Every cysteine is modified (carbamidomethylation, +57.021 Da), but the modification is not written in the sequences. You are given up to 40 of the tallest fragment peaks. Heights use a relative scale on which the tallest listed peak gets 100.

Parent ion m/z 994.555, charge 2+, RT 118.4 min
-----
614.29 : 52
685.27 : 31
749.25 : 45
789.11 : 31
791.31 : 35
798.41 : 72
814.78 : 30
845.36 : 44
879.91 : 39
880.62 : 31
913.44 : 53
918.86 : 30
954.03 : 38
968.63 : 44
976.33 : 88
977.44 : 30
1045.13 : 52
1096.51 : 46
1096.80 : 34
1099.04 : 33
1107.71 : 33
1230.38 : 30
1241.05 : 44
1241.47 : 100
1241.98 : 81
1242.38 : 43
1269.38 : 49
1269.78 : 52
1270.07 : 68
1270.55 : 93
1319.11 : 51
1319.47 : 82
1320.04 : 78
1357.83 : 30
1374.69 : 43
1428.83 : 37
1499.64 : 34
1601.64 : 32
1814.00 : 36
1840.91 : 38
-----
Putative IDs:
  LVEAFACGTAAVLAGIGLVR (high)
PTMs: only the fixed ones | Theoretical neutral mass: 1987.0925 Da | Precursor neutral mass: 1987.095 Da | Order not fixed by the main ion series: L1-F5, G8-A10, A11-V12, G15-G17, L18-V19
Matched peaks:
614.29: y6+
685.27: y7+
798.41: y8+
968.63: y10+
1357.83: y14+
1428.83: y15+
791.31: b7+
1374.69: b14+
1601.64: b17+
1814.00: b19+

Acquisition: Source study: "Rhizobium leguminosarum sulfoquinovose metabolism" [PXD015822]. Sampled organism(s): Rhizobium cf. leguminosarum. Whole-cell lysates in SDS buffer, acetone precipitation, urea/thiourea resuspension, TCEP reduction, chloroacetamide alkylation, overnight trypsin digestion, C18 StageTip cleanup; label-free DDA on LTQ Orbitrap Elite. Sample conditions: material: whole cell lysate; treatment: sulfoquinovose. Proteins were subjected to digestion with trypsin. Instrument: LTQ Orbitrap Elite; fragmentation: CID. Fragment masses are of low resolution, good to about 0.5 m/z.